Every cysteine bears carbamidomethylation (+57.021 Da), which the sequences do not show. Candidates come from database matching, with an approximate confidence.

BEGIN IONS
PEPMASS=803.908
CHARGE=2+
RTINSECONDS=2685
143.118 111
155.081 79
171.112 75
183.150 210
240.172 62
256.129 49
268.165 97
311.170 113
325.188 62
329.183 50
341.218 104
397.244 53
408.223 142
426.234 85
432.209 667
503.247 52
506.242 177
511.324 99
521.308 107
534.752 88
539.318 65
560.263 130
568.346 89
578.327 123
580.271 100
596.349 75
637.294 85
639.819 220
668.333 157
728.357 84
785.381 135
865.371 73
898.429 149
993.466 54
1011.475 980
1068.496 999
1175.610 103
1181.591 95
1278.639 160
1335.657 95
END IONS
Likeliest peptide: GLTGPIGP(ox)P(ox)GPAGAP(ox)GDK, 75%
Measured neutral mass: 1605.801 Da
Peak annotations: 1068.496 y(12), 1011.475 y(11), 432.209 y(4), 639.819 y(14)^2+, 506.242 y(11)^2+, 1278.639 y(14), 668.333 y(15)^2+, 898.429 y(10), 408.223 b(5)-H2O, 785.381 y(9), 560.263 y(6), 578.327 b(7)-H2O, 311.170 b(4)-H2O, 143.118 a(2), 521.308 b(6)-H2O, 1175.610 b(14), 511.324 a(6), 268.165 internal GPI, 1335.657 y(15), 1181.591 y(13), 568.346 a(7), 534.752 y(12)^2+, 426.234 b(5), 728.357 y(8), 155.081 internal GP, 171.112 b(2), 596.349 b(7), 539.318 b(6), 325.188 internal GPIG, 993.466 y(11)-H2O, 503.247 y(5), 329.183 b(4), 256.129 internal TGP

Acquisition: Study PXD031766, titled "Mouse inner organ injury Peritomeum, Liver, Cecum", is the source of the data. Origin (species): Mus musculus. NHS-EZ-LINK biotin-labeled matrix pulled down with streptavidin; FASP digestion with Lys-C and trypsin; nano-LC C18 (HSS T3, 105 min gradient) on Q Exactive HF, data-dependent top 10, label-free quantification. Recorded for this sample: strain: C57BL/6J; genotype: wild type; material: peritoneum; site: distant wound; treatment: surface matrix labeling with NHS-biotin and distant injury; time: 24 hours post injury; extract: streptavidin pulldown of biotin-labeled matrix. The protease used was trypsin. Tandem mass spectra were obtained on Q Exactive HF by means of HCD fragmentation.